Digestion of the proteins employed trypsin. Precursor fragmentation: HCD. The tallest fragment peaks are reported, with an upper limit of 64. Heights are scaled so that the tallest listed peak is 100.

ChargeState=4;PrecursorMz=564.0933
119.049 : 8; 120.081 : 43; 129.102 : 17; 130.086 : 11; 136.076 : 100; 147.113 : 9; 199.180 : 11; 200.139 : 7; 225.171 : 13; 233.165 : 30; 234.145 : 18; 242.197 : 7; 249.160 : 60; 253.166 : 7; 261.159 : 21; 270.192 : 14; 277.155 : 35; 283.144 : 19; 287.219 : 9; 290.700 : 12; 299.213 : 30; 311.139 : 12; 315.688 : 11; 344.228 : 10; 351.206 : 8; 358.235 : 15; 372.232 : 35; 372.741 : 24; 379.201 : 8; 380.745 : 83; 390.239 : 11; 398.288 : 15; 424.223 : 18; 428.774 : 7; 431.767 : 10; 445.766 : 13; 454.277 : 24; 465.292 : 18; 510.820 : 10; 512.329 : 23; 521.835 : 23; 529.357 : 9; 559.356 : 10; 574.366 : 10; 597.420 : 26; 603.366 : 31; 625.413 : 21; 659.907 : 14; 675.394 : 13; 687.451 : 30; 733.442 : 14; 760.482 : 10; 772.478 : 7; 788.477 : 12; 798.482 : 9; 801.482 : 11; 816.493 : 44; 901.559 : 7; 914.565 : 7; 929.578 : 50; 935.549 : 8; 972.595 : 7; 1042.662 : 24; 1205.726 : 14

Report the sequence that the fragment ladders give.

The 4+ precursor at m/z 564.0933 corresponds to a neutral mass of 2252.344 Da.

y series | from C-terminus | start H2O + H+ (19.018):
y1 147.113: +128.095 = K
y2 234.145: +87.032 = S
y(n) 574.366: +340.221 = an unread stretch
y(n) 687.451: +113.085 = L/I
y(n) 816.493: +129.042 = E
y(n) 929.578: +113.085 = L/I
y(n) 1042.662: +113.084 = L/I
y(n) 1205.726: +163.064 = Y
Taking the last y ion from MH+ leaves 1047.63 = an unread stretch

Start at 1.007 (a proton) and follow the b series from the N-terminus:
b2 270.192: +269.185 = a gap that fits L/I + R (order open)
b3 398.288: +128.096 = K
b4 512.329: +114.041 = N
b5 625.413: +113.084 = L/I
b6 788.477: +163.064 = Y
b7 935.549: +147.072 = F

Across the two ladders, b 935.549 to the complement of y 1205.726: 113.08 = L/I

That gives <269.185>KNLYFLYLLEL<340.221>SK; these steps do not settle the rest. Any L could be I.

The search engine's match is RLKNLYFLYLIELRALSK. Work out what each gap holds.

- RL: calculated 269.185, observed 269.185
- RAL: calculated 340.222, observed 340.221
Calculated mass 2252.341 Da; observed 2252.344 Da.

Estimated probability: 99%
Fragment matches:
147.11 → y1
234.15 → y2
574.37 → y5
687.45 → y6
344.23 → y6^2
816.49 → y7
929.58 → y8
465.29 → y8^2
1042.66 → y9
521.84 → y9^2
1205.73 → y10
603.37 → y10^2
659.91 → y11^2
733.44 → y12^2
270.19 → b2
398.29 → b3
512.33 → b4
625.41 → b5
788.48 → b6
935.55 → b7
129.10 → y1-18
130.09 → y1-17
798.48 → y7-18
253.17 → b2-17
242.20 → a2
597.42 → a5
760.48 → a6
233.17 → int. FL-28
249.16 → int. LY-28
261.16 → int. FL
277.16 → int. LY
283.14 → int. YF-28
311.14 → int. YF
390.24 → int. LYL
424.22 → int. LYF
120.08 → immonium F
136.08 → immonium Y